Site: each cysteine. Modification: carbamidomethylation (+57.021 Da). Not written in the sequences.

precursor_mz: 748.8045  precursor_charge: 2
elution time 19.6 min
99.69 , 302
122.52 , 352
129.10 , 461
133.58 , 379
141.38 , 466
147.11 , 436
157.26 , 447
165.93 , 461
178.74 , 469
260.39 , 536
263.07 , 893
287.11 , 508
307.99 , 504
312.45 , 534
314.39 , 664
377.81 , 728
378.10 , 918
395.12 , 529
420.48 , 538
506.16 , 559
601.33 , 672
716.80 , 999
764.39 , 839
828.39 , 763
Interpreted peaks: {"147.11": "y1", "828.39": "y6", "263.07": "b2", "378.10": "b3", "506.16": "b4", "129.10": "y1-H2O", "601.33": "y5-CH4SO", "764.39": "y6-CH4SO", "716.80": "p-CH4SO++"}
Likeliest peptide: M(ox)DDQYYNM(ox)KEK [secure, 99%]
Modifications: oxidation on M1 and oxidation on M8
Protein match: Peptidase T (pepT, A0A2D3NDN6)
Protein positions: 313-323
Protein's organism: Prevotella intermedia
Observed mass: 1495.594 Da
Stretches of unproven order: M1-D2, Y6-E10

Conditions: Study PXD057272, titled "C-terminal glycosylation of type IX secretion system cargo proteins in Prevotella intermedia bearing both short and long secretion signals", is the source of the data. The sample was obtained from Prevotella intermedia ATCC 25611 = DSM 20706. Sample conditions: strain: ATCC 25611; medium: brain-heart infusion and tryptic soy broth with hemin, vitamin K and cysteine; time: 24 h growth. Proteins were subjected to digestion with trypsin. The mass spectrometer was Orbitrap Fusion Lumos.